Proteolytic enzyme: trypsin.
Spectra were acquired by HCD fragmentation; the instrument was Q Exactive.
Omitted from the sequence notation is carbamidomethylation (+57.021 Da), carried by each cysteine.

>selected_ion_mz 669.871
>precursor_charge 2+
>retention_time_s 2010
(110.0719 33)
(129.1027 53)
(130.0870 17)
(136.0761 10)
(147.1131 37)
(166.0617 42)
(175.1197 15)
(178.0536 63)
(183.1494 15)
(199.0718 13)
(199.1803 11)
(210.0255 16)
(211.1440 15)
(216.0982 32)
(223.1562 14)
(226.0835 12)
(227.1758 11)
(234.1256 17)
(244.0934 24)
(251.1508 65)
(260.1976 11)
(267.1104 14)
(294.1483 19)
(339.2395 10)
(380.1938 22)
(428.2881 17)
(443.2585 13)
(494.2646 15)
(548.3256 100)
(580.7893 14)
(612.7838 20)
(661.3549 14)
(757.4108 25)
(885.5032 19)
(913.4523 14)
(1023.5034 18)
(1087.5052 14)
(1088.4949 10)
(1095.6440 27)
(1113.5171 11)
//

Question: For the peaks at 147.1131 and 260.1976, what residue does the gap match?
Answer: The gap amounts to 113.0845; the matching residue is leucine or isoleucine (L/I) at residue mass 113.0841.

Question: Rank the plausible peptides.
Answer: NEPLKEEAPALK
Confidence: confident, 99%

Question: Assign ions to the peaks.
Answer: y1-H2O 129.1027, y1-NH3 130.0870, y1 147.1131, a2 216.0982, b2-H2O 226.0835, b2 244.0934, y2 260.1976, internal PLK 339.2395, y4 428.2881, y8^2 443.2585, y10^2 548.3256, precursor-NH3^2 661.3549, y7 757.4108, y8 885.5032, y10 1095.6440